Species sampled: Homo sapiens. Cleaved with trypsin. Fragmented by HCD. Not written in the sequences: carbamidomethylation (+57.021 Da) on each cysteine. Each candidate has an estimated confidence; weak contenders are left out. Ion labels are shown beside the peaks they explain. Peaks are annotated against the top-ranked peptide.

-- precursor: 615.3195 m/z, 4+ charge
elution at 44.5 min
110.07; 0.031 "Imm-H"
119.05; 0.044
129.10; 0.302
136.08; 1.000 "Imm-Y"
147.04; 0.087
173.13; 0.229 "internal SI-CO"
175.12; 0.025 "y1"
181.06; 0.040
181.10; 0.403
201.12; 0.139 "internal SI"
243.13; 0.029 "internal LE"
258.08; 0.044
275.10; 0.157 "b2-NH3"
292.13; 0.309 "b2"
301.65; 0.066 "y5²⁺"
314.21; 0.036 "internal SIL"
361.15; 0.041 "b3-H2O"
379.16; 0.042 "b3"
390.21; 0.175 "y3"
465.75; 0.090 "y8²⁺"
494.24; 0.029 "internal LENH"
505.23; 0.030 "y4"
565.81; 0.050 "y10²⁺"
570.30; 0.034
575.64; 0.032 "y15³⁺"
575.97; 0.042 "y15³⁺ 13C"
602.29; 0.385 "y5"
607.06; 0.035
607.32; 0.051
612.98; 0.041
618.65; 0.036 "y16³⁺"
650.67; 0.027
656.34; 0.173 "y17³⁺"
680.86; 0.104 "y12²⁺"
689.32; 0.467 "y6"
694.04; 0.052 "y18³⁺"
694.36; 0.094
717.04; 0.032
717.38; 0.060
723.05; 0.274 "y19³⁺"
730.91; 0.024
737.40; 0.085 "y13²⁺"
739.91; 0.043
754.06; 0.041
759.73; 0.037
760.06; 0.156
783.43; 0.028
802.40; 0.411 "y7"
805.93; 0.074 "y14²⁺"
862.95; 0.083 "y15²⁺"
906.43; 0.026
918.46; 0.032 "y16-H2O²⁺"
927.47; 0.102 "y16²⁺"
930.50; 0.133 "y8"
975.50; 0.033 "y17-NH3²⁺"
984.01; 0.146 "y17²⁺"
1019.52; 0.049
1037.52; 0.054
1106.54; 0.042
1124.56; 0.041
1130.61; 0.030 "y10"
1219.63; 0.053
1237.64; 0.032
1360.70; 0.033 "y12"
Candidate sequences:
1) YQSILENHLTESIKLSPDQSR | very high
Calculated mass: 2457.2500 Da
Precursor mass error: -0.4 ppm
Bond coverage: 16 of 20
Source protein: Ras-related protein Rab-7b (RAB7B, Q96AH8)
Protein positions: 175-195
Measured neutral mass: 2457.249 Da
Residues the ladder does not order: Y1-Q2, T10-E11, S12-I13, Q19-S20